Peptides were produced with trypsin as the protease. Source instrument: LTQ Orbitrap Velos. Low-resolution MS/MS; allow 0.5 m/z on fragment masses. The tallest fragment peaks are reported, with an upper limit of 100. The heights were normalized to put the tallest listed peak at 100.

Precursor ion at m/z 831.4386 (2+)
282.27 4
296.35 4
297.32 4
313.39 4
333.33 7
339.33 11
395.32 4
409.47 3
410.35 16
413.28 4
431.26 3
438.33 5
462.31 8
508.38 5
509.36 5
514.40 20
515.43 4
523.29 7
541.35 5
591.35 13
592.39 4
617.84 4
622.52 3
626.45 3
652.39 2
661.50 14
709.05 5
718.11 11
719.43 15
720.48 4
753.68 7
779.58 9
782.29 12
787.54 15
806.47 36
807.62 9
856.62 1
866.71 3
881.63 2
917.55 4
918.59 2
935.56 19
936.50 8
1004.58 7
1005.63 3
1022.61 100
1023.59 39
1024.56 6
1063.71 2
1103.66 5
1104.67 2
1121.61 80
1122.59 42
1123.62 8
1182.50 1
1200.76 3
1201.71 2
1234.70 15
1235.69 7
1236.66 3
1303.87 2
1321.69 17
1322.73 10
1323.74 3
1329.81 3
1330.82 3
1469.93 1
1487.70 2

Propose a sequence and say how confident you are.
1. VGALSIVSESKEESAR: firm

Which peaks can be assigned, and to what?
y3 = 333.33 | y4 = 462.31 | y5 = 591.35 | y6 = 719.43 | y7 = 806.47 | y8 = 935.56 | y9 = 1022.61 | y10 = 1121.61 | y11 = 1234.70 | y11(2+) = 617.84 | y12 = 1321.69 | y12(2+) = 661.50 | y13(2+) = 718.11 | y14(2+) = 753.68 | y15(2+) = 782.29 | b6 = 541.35 | b9 = 856.62 | b12 = 1200.76 | b13 = 1329.81 | y8-H2O = 917.55 | y9-H2O = 1004.58 | y10-H2O = 1103.66 | y12-H2O(2+) = 652.39 | b5-H2O = 410.35 | b6-H2O = 523.29 | b7-H2O = 622.52 | a4 = 313.39 | y5 13C = 592.39 | y6 13C = 720.48 | y7 13C = 807.62 | y8 13C = 936.50 | y9-H2O 13C = 1005.63 | y9 13C = 1023.59 | y10 13C = 1122.59 | b12 13C = 1201.71 | y11 13C = 1235.69 | y12 13C = 1322.73

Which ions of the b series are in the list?
b6, b9, b12 and b13.

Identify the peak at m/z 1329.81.
Ion: b13. m/z: 1329.81. Corresponds to the first 13 residues (VGALSIVSESKEE), charge 1+.

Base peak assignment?
At m/z 1022.61: y9, corresponding to the last 9 residues (SESKEESAR), charge 1+.